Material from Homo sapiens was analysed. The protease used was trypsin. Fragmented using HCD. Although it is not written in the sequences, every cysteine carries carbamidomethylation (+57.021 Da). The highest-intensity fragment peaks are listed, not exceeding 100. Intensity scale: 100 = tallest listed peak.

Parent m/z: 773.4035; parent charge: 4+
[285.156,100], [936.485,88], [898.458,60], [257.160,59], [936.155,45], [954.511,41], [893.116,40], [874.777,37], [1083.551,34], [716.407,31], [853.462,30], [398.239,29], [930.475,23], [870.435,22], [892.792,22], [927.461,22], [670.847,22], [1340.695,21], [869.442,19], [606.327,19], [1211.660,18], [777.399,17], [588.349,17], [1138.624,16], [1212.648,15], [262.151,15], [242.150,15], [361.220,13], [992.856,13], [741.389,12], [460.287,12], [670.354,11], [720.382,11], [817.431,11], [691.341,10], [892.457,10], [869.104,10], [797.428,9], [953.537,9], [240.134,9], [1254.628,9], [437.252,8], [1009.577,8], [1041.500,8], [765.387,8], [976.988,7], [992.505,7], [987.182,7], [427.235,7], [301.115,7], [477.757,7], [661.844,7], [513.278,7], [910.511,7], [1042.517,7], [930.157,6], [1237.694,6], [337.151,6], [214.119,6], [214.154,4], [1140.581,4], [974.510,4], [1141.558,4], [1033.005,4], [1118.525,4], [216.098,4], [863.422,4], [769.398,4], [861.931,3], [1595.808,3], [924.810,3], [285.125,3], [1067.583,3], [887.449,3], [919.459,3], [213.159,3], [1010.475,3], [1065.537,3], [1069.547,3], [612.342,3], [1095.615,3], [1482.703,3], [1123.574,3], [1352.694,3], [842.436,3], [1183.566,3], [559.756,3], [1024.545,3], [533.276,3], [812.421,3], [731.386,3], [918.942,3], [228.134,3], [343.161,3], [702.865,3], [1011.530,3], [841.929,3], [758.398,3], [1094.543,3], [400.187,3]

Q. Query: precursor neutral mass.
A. By the relation M = (m/z − 1.00728) × 4, M is 3089.585 Da.

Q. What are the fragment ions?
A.
y2 +SR: 262.151
y3 +V: 361.220
y4 +V: 460.287
y5 +Q: 588.349
y6 +Q: 716.407
y7 +H: 853.462
y7²⁺: 427.235
y8 +T: 954.511
y8²⁺: 477.757
y9 +E: 1083.551
y10 +K: 1211.660
y10²⁺: 606.327
y11 +E: 1340.695
y11²⁺: 670.847
y12²⁺ +V: 720.382
y13²⁺ +N: 777.399
y14²⁺ +E: 841.929
y15²⁺ +G: 870.435
y16²⁺ +N: 927.461
y17²⁺ +V: 976.988
y18²⁺ +E: 1041.500
y20³⁺ +LV: 765.387
y21³⁺ +R: 817.431
y23³⁺ +GD: 874.777
y24³⁺ +A: 898.458
y25³⁺ +L: 936.155
y27³⁺ +GL: 992.856
b3 +(+43.01)-AGL: 285.156
b4 +L: 398.239
b8: 797.428
b9 +L: 910.511
b10 +V: 1009.577
b11 +E: 1138.624
b12 +V: 1237.694
b15²⁺ +NGE: 769.398
y9-H2O: 1065.537
y9-H2O²⁺: 533.276
y11-H2O²⁺: 661.844
y15-NH3²⁺: 861.931
y16-NH3²⁺: 918.942
y18-NH3²⁺: 1033.005
a3: 257.160
internal LV: 213.159
internal VN: 214.119
internal QV: 228.134
internal LAG: 242.150
internal NGE: 301.115
internal EVN: 343.161
y14²⁺+i: 842.436
y25³⁺+i: 936.485

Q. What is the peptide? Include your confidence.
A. {"(+43.01)-AGLLAGDRLVEVNGENVEKETHQQVVSR": "high, 99%"}

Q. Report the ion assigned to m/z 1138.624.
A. What appears at m/z 1138.624 is b11, namely the first 11 residues (AGLLAGDRLVE), charge 1+.

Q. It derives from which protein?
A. Na(+)/H(+) exchange regulatory cofactor NHE-RF1 (NHERF1, O14745), residues 51 to 78.